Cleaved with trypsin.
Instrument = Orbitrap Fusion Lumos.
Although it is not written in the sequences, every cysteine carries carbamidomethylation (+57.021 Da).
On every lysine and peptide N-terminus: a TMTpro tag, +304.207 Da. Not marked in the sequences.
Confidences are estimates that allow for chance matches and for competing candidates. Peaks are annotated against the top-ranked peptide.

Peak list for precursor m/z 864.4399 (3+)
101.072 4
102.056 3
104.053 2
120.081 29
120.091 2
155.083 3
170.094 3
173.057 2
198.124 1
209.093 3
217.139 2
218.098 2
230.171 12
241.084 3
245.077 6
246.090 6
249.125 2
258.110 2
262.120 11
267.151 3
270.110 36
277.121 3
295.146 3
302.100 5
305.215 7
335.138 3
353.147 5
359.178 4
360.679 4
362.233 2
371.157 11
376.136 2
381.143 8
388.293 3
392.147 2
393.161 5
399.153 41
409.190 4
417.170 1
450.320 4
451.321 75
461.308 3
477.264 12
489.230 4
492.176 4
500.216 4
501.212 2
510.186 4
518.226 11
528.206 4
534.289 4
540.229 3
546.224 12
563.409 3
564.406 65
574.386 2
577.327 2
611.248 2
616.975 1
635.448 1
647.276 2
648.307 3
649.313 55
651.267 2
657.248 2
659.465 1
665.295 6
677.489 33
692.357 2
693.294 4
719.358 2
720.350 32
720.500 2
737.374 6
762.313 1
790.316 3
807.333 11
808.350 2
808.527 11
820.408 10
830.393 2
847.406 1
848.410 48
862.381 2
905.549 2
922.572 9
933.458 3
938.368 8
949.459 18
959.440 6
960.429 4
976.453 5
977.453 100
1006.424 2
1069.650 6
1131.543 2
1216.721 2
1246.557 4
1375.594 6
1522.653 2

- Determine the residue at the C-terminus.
  It is lysine (K).

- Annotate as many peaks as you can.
  b7 at 977.453, y1 at 451.321, y2 at 564.406, b4 at 649.313, b6 at 848.410, internal EPGD at 399.153, internal PGD at 270.110, y3 at 677.489, b5 at 720.350, imm(F) at 120.081, a7 at 949.459, b2 at 477.264, internal PGDEF at 546.224, internal FN at 262.120, y4 at 808.527, y5 at 922.572, tag ion at 305.215, b11 at 1375.594, internal DE at 245.077, b7-H2O at 959.440, internal NM at 246.090, y6 at 1069.650, internal GDE at 302.100, internal FNM at 393.161, internal FFN at 409.190, internal PGDEFF at 693.294, b3 at 534.289, b7-NH3 at 960.429, internal NML at 359.178, b10 at 1246.557, imm(Q) at 101.072, internal FF-CO at 267.151, internal PG at 155.083, internal FF at 295.146, imm(E) at 102.056, internal EF at 277.121, internal FFNM at 540.229, b1 at 362.233, b6-H2O at 830.393, y5-NH3 at 905.549, y7 at 1216.721, b12 at 1522.653, internal DG at 173.057, b9 at 1131.543, internal EF-CO at 249.125, a5 at 692.357, internal DEF at 392.147, internal NM-CO at 218.098, internal QE at 258.110, imm(M) at 104.053

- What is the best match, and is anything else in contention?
  GDGDAQEPGDEFFNMLIK, 99%

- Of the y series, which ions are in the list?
  y1, y2, y3, y4, y5, y6 and y7.

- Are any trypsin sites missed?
  No missed sites.